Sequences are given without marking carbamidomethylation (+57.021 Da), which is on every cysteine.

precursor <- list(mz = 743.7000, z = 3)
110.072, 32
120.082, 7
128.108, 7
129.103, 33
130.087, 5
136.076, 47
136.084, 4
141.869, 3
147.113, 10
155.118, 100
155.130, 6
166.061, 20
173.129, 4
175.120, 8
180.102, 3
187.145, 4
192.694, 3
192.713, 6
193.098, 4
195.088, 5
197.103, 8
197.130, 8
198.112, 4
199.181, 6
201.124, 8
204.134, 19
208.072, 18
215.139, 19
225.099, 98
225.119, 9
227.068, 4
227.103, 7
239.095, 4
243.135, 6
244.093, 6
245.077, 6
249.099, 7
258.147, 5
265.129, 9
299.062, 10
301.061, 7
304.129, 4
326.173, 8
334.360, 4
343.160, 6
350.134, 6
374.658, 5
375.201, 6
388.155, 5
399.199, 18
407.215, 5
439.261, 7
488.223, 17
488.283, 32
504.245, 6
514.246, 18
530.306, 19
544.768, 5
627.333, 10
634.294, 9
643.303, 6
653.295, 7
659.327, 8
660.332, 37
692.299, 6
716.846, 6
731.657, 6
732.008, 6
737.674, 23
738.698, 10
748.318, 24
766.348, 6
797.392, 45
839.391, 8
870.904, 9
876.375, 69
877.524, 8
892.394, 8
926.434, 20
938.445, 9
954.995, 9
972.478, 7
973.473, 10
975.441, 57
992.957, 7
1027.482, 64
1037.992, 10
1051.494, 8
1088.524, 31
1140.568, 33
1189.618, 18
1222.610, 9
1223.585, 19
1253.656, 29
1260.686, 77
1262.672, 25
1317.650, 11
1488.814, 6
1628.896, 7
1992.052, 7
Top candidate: [Acetyl]-IEGYEDQVLITEHGDLGNGK
Posterior probability: 90%
Formula: C96H149N25O36; Theoretical neutral mass: 2228.0597 Da; Mass error: +8.3 ppm; Bond coverage: 10 of 19; Protein: F-actin-capping protein subunit alpha-2 (CAPZA2, P47755); Location: 67-86
Peak labels: 110.072 [Imm-H] | 128.108 [a1] | 129.103 [y1-H2O] | 130.087 [y1-NH3] | 136.076 [Imm-Y] | 147.113 [y1] | 204.134 [y2] | 343.160 [DQV internal] | 350.134 [EGY internal] | 375.201 [y4] | 399.199 [y8 2+] | 488.283 [y5] | 514.246 [y10 2+] | 627.333 [y12 2+] | 643.303 [y7-NH3] | 660.332 [y7] | 797.392 [y8] | 926.434 [y9] | 1027.482 [y10] | 1140.568 [y11] | 1253.656 [y12]

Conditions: The sample derives from Homo sapiens. Enzyme used for proteolysis: trypsin. Precursors were fragmented using HCD.